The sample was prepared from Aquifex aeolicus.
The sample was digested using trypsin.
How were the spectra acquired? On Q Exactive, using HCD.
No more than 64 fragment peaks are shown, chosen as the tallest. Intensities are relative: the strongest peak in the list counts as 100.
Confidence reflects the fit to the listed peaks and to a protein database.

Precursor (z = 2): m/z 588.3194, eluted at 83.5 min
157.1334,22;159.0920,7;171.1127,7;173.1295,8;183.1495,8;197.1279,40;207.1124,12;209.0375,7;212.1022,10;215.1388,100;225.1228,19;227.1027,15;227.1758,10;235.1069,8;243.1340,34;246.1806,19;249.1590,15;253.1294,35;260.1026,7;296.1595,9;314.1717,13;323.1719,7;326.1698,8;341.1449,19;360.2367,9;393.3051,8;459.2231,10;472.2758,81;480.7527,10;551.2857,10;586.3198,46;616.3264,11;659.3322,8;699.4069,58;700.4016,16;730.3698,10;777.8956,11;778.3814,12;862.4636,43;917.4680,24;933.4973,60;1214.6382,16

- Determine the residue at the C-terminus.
  Lysine [K].

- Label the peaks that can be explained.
  246.1806 -> y2, 472.2758 -> y4, 586.3198 -> y5, 699.4069 -> y6, 862.4636 -> y7, 933.4973 -> y8, 243.1340 -> b2, 314.1717 -> b3, 225.1228 -> b2-H2O, 296.1595 -> b3-H2O, 459.2231 -> b4-H2O, 215.1388 -> a2, 207.1124 -> int. AY-CO, 212.1022 -> int. NP, 227.1027 -> int. PE, 235.1069 -> int. AY, 326.1698 -> int. PEV, 341.1449 -> int. NPE

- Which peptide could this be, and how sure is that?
  - ELAYLNPEVK	almost certain, 99%